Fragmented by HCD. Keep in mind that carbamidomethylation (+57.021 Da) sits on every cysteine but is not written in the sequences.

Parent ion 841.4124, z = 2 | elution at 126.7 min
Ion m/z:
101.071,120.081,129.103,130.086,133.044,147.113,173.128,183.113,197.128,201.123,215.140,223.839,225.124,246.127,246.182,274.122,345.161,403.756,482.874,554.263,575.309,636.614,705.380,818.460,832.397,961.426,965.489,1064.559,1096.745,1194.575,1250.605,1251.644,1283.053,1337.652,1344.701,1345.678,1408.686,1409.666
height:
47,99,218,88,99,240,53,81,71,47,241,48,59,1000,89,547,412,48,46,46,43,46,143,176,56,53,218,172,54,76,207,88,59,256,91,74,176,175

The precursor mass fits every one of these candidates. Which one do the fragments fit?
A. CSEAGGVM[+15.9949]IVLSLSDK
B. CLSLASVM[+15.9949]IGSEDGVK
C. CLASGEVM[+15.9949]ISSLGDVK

CLASGEVM[+15.9949]ISSLGDVK (C). Matches (b and y ions) = 1 for A, 4 for B and 11 for C.

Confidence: high
Ion assignments: 129.103 (y1-H2O); 130.086 (y1-NH3); 133.044 (a1); 147.113 (y1); 173.128 (int. IS-CO); 183.113 (int. IS-H2O); 201.123 (int. IS); 246.127 (a2); 246.182 (y2); 274.122 (b2); 345.161 (b3); 705.380 (y7); 818.460 (y8); 832.397 (precursor-H2O++); 965.489 (y9); 1064.559 (y10); 1250.605 (y12); 1337.652 (y13); 1344.701 (y14-CH4SO); 1408.686 (y14)